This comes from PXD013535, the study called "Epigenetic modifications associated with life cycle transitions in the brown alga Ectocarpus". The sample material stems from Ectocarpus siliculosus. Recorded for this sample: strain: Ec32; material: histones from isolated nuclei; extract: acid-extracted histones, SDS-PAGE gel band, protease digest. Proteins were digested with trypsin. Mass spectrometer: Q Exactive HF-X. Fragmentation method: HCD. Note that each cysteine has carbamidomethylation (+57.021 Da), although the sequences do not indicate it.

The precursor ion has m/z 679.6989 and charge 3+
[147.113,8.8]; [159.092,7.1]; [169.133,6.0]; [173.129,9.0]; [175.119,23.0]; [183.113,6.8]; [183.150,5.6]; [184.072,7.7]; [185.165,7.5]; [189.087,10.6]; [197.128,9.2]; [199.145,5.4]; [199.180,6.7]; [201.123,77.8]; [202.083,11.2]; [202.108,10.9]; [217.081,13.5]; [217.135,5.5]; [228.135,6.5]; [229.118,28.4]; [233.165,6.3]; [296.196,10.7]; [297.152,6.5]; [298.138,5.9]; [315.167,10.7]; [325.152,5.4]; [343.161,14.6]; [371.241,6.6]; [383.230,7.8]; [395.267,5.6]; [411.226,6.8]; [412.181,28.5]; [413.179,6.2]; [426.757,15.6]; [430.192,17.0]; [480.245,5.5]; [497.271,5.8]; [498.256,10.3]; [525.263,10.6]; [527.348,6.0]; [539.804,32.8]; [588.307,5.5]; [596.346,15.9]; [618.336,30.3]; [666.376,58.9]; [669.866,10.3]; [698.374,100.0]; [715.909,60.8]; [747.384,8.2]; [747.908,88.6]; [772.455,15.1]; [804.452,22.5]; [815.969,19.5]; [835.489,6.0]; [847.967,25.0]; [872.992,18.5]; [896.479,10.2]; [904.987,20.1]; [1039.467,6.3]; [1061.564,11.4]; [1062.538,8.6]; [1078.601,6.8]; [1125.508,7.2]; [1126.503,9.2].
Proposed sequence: DLNSLVGM[+15.9949]LPEPVERPVR
Confidence in the match: secure
Runners-up: none
PTMs: oxidation on M8
Molecular formula: C88H149N25O28S
Monoisotopic mass: 2036.0725 Da
Explained intensity: 74%
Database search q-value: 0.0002
From protein: Uncharacterized protein (Esi_0024_0181, D8LJB3)
Precursor neutral mass: 2036.075 Da
Residues the ladder does not order: D1-L2, P10-E11, P12-R15, P16-V17
Peaks accounted for:
- internal PV-CO, 169.13
- y1, 175.12
- internal NS-H2O, 184.07
- internal PV, 197.13
- a2, 201.12
- internal NS, 202.08
- internal LN, 228.14
- b2, 229.12
- a3, 315.17
- b3-H2O, 325.15
- b3, 343.16
- y3, 371.24
- b4-H2O, 412.18
- y7^2, 426.76
- b4, 430.19
- b5-H2O, 525.26
- y9^2, 539.80
- y10^2, 596.35
- y12-CH4SO^2, 666.38
- y11^2, 669.87
- y12^2, 698.37
- y13-CH4SO^2, 715.91
- y13^2, 747.91
- y14-CH4SO^2, 772.46
- y14^2, 804.45
- y15-CH4SO^2, 815.97
- y15^2, 847.97
- y16-CH4SO^2, 872.99
- y16-NH3^2, 896.48
- y16^2, 904.99
- y9, 1078.60